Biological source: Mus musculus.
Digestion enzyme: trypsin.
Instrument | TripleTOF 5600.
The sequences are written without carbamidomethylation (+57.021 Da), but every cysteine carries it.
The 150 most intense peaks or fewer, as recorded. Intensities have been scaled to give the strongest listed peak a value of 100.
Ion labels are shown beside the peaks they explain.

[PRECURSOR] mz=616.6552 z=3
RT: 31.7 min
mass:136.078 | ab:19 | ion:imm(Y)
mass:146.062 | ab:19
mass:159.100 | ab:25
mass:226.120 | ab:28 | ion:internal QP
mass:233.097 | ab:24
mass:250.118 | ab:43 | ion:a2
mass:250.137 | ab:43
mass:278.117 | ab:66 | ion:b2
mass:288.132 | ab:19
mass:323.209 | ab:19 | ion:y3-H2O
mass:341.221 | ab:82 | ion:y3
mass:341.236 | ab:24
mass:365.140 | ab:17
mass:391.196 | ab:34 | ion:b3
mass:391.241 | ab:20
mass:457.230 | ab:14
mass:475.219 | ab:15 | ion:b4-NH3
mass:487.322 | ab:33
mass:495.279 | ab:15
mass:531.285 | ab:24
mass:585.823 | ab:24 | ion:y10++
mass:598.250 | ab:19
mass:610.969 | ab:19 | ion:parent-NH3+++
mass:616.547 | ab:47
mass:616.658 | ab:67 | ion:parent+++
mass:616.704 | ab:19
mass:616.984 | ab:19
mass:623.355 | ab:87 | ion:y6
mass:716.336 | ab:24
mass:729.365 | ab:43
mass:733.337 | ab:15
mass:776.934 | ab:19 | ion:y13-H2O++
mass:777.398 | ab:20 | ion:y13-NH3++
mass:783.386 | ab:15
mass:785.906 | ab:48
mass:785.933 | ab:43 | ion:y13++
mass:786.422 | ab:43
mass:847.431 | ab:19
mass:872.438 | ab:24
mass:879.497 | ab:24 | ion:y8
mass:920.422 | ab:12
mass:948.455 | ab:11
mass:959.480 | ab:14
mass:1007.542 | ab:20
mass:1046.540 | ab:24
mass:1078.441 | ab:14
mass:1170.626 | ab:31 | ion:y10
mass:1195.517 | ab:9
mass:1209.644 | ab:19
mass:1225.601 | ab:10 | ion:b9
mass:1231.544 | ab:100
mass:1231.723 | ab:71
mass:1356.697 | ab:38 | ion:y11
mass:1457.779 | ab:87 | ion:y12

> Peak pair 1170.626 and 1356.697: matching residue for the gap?
Here the gap is 186.071, a match for tryptophan (W) with its residue mass of 186.079.

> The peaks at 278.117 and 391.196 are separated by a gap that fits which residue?
Spacing 113.079 -> leucine or isoleucine (L/I), residue mass 113.084.

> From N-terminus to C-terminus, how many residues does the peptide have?
The peptide is 15 residues long.

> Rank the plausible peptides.
1. NYLTWYQQKPGQPPK | 99%